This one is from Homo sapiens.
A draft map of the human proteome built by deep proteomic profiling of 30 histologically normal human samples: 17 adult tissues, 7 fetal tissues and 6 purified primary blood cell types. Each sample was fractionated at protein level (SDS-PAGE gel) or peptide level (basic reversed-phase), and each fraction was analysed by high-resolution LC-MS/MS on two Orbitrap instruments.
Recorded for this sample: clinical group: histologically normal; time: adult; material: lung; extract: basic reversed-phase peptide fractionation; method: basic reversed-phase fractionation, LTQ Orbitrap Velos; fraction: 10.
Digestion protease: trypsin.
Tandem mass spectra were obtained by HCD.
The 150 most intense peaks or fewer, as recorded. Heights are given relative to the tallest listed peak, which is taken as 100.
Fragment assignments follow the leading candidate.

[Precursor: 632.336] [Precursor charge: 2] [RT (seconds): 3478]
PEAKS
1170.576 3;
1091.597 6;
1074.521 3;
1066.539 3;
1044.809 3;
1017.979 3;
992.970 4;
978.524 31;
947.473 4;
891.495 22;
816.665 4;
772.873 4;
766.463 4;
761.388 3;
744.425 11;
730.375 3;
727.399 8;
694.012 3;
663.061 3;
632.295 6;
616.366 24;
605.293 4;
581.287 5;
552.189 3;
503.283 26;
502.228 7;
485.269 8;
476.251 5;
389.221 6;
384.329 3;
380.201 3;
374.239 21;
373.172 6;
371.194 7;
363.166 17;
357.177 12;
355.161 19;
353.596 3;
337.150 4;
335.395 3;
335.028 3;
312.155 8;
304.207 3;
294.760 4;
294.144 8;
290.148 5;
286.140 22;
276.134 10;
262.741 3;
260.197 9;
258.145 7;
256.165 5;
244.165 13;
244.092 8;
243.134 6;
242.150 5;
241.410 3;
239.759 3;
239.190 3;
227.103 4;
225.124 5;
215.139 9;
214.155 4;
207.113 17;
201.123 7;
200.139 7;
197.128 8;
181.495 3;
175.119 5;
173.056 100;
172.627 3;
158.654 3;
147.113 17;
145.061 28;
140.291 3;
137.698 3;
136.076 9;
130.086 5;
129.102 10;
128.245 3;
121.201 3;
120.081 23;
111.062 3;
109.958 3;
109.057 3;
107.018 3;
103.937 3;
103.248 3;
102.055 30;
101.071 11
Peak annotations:
- y1, 147.113
- y2, 260.197
- y3, 374.239
- y4, 503.283
- y5, 616.366
- y6, 744.425
- y7, 891.495
- y8, 978.524
- b1, 173.056
- b2, 286.140
- b3, 373.172
- b6, 761.388
- y1-H2O, 129.102
- y1-NH3, 130.086
- y4-H2O, 485.269
- y6-NH3, 727.399
- b3-H2O, 355.161
- b4-H2O, 502.228
- a1, 145.061
- a2, 258.145
- internal-IS, 201.123
- internal-QI-CO, 214.155
- internal-IE-CO, 215.139
- internal-IE-H2O, 225.124
- internal-QI, 242.150
- internal-IE, 243.134
- internal-EN, 244.092
- internal-FQ, 276.134
- internal-IEN, 357.177
- internal-SFQ, 363.166
- internal-QIE, 371.194
- internal-FQI, 389.221
- internal-ISFQ, 476.251
- immonium Q, 101.071
- immonium E, 102.055
- immonium F, 120.081
Ranking:
  (carb)-EISFQIENIK	0.99
Mods: carbamylation on the N-terminus
Monoisotopic mass: 1262.6507 Da
Intensity explained: 70%
Backbone bonds with an ion: 9 of 9
Protein: Collagen alpha-6(VI) chain (COL6A6, A6NMZ7)
Location: 1062-1071
Protein's organism: Homo sapiens
Precursor neutral mass: 1262.657 Da
Residues whose order the peaks leave open: none